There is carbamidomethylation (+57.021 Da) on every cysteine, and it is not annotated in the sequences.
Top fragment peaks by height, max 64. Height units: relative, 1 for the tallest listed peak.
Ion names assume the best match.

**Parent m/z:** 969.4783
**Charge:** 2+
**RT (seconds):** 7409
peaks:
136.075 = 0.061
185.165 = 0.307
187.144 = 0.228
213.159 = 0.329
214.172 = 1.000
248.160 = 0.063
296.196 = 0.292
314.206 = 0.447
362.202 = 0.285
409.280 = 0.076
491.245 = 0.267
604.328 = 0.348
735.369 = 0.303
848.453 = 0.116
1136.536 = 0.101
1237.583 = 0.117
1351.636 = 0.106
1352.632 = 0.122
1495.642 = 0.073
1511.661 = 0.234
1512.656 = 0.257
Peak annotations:
| m/z | ion |
|---|---|
| 248.160 | y2 |
| 362.202 | y3 |
| 491.245 | y4 |
| 604.328 | y5 |
| 735.369 | y6 |
| 848.453 | y7 |
| 1136.536 | y9 |
| 1237.583 | y10 |
| 1351.636 | y11 |
| 1511.661 | y12 |
| 213.159 | b2 |
| 314.206 | b3 |
| 296.196 | b3-H2O |
| 409.280 | b4-H2O |
| 185.165 | a2 |
| 1352.632 | y11 isotope |
| 1512.656 | y12 isotope |
First choice: LVTLCNTCQLMLENTK
Confidence: 0.99
Close rivals: none
Calculated monoisotopic mass: 1936.9420 Da
Precursor mass error: +0.0 ppm
Intensity explained: 73%
Bonds covered: 12 of 15
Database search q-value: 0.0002
Order taken from the database: L1-V2, C8-Q9, T15-K16

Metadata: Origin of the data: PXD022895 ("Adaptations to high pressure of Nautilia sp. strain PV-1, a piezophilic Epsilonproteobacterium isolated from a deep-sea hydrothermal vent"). Sampled organism(s): Nautilia sp. PV-1. Experimental condition: strain: PV-1; material: cells; genome: NZ_CP026530. Protease used: trypsin. The instrument in this experiment was Q Exactive HF.